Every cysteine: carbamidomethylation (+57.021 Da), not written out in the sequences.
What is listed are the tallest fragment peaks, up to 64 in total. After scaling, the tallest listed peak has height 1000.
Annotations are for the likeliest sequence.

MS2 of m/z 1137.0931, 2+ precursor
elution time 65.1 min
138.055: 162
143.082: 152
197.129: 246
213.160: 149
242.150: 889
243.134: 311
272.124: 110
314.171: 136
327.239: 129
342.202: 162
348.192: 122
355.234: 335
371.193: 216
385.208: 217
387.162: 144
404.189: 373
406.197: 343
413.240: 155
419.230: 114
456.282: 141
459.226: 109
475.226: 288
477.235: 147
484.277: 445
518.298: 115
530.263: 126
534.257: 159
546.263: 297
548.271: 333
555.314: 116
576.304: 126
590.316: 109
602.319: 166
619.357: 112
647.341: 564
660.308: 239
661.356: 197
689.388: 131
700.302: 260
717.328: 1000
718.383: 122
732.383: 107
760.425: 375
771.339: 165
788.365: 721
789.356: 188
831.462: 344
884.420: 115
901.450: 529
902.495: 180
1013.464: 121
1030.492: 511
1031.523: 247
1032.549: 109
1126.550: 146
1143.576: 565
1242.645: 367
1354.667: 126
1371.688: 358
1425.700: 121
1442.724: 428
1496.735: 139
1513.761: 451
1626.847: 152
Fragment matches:
* 404.189 = y3 +RDN
* 475.226 = y4 +A
* 546.263 = y5 +A
* 660.308 = y6 +N
* 717.328 = y7 +G
* 788.365 = y8 +A
* 901.450 = y9 +L
* 1030.492 = y10 +E
* 1143.576 = y11 +L
* 1242.645 = y12 +V
* 1371.688 = y13 +E
* 1442.724 = y14 +A
* 1513.761 = y15 +A
* 1626.847 = y16 +L
* 143.082 = b2 +AA
* 242.150 = b3 +V
* 355.234 = b4 +L
* 484.277 = b5 +E
* 647.341 = b6 +Y
* 760.425 = b7 +L
* 831.462 = b8 +A
* 902.495 = b9 +A
* 387.162 = y3-NH3
* 700.302 = y7-NH3
* 771.339 = y8-NH3
* 884.420 = y9-NH3
* 1013.464 = y10-NH3
* 1126.550 = y11-NH3
* 1354.667 = y13-NH3
* 1425.700 = y14-NH3
* 1496.735 = y15-NH3
* 327.239 = a4
* 456.282 = a5
* 213.160 = internal VL
* 243.134 = internal LE
* 272.124 = internal AAE
* 314.171 = internal ELA
* 342.202 = internal VLE
* 348.192 = internal YLA
* 371.193 = internal AAEV
* 385.208 = internal LAAE
* 406.197 = internal LEY
* 413.240 = internal AVLE
* 419.230 = internal YLAA
* 477.235 = internal EYLA
Likeliest peptide: AAVLEYLAAEVLELAGNAARDN (confidence 99%)
Molecular formula: C99H161N27O34; Monoisotopic mass: 2272.1699 Da; Mass error: +0.8 ppm; Share of listed intensity explained: 82%; Backbone bonds with an ion: 18 of 21; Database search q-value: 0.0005; Specificity: one end was not made by the enzyme; Residues whose order the peaks leave open: R20-N22

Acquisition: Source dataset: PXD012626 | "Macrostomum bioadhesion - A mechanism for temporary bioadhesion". The sample comes from Macrostomum lignano. Recorded for this sample: strain: DV1; material: tail tissue; extract: deglycosylated. Proteins were digested with Lys-N. The spectra come from Q Exactive, and fragmentation was by HCD.